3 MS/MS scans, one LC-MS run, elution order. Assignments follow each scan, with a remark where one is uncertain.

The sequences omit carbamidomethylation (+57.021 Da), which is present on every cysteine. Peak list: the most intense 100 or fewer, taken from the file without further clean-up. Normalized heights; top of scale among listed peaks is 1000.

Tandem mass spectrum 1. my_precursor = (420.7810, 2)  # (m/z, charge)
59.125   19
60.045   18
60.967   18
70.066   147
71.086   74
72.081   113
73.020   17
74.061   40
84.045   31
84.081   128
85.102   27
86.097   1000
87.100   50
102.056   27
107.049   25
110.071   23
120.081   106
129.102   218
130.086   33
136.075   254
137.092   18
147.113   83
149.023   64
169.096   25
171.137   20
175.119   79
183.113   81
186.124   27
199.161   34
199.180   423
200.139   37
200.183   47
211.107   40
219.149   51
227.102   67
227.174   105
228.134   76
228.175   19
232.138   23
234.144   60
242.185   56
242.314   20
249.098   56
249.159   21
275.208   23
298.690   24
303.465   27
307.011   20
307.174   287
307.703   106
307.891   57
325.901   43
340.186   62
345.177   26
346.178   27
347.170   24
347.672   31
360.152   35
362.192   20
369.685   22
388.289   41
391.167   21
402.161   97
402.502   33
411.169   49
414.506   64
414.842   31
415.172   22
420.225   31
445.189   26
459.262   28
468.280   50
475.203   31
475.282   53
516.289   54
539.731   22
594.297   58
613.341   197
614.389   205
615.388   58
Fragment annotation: no ion series assigned
Interpretation: not identified
Measured neutral mass: 839.547 Da

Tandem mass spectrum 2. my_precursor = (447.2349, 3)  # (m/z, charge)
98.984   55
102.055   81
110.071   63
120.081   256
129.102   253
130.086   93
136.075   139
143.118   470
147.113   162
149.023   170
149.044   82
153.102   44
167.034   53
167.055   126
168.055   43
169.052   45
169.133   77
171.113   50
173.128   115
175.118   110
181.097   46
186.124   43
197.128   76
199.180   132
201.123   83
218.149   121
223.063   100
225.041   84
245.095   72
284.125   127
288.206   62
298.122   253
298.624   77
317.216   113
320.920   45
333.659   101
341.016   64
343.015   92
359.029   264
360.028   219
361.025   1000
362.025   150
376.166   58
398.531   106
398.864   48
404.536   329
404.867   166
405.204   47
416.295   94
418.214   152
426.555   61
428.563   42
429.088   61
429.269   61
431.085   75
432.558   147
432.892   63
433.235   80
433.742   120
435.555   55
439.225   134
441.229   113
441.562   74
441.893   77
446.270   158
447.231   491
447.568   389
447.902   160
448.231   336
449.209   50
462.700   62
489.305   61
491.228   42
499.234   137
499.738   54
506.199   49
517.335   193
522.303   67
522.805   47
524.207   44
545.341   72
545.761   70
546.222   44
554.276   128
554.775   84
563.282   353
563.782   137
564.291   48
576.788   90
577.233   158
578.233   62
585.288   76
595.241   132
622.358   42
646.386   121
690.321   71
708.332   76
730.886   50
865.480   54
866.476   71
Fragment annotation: no ion series assigned
Interpretation: unknown
Measured neutral mass: 1338.683 Da

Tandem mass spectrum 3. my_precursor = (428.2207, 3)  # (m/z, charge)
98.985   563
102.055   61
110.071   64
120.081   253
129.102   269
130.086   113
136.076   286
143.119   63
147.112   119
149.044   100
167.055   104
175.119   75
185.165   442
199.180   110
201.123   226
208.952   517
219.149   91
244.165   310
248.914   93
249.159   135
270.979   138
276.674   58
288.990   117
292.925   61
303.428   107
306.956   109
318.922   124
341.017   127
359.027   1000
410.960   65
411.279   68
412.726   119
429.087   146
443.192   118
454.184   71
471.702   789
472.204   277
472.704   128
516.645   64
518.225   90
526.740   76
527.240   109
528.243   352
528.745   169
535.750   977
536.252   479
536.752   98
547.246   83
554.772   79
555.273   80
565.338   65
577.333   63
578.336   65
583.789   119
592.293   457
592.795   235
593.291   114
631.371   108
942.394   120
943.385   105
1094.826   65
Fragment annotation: no ion series assigned
Interpretation: unassigned
Measured neutral mass: 1281.640 Da

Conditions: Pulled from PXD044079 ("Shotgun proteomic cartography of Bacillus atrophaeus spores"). organism=Bacillus atrophaeus ATCC 9372. The sample: strain: ATCC 9372; material: spores; extract: SDS-PAGE single band, trypsin digest. Enzymatic digestion was performed using trypsin. Spectrometer: Q Exactive HF.